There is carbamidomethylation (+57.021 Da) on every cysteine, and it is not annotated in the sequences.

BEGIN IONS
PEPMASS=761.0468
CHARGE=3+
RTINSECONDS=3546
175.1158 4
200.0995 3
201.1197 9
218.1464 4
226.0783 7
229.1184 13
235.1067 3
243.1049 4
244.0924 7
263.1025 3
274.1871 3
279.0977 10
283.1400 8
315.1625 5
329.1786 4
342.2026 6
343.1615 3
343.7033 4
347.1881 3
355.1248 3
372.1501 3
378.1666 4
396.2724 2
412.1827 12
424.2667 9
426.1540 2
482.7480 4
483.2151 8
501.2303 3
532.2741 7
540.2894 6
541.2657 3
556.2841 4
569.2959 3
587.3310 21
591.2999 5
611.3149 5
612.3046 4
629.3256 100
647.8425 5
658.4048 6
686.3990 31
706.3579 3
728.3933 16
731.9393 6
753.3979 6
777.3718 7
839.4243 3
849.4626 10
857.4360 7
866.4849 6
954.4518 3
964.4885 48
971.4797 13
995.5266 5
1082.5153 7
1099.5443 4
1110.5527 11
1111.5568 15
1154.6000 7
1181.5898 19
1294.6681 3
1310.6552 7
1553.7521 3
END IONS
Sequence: RAPVYVYDFAQNEVPGQEAK, almost certain, 99%
Elemental formula: C103H153N27O32
Monoisotopic mass: 2280.1175 Da
Mass error: +0.5 ppm
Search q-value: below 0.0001
Neutral mass: 2280.119 Da
Identified fragments:
532.2741	y5
629.3256	y6
315.1625	y6++
728.3933	y7
857.4360	y8
971.4797	y9
1099.5443	y10
424.2667	b4
587.3310	b5
686.3990	b6
343.7033	b6++
849.4626	b7
964.4885	b8
482.7480	b8++
1111.5568	b9
556.2841	b9++
1310.6552	b11
1553.7521	b13
777.3718	b13++
329.1786	y3-H2O
611.3149	y6-H2O
612.3046	y6-NH3
839.4243	y8-H2O
954.4518	y9-NH3
1082.5153	y10-NH3
541.2657	y10-H2O++
396.2724	a4
658.4048	a6
229.1184	EV internal
235.1067	DF-CO internal
244.0924	NE internal
263.1025	DF internal
279.0977	YD internal
283.1400	PGQ internal
343.1615	NEV internal
372.1501	QNE internal
378.1666	VYD internal
412.1827	PGQE internal

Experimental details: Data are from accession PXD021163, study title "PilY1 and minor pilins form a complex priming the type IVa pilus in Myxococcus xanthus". organism=Myxococcus xanthus DK 1622. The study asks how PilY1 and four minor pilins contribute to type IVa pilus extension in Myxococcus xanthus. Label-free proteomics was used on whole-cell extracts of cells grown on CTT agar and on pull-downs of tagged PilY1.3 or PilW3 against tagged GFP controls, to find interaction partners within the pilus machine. Sample details: strain: DK1622 derivative. Digestion: trypsin. The experiment used Q Exactive as its mass spectrometer.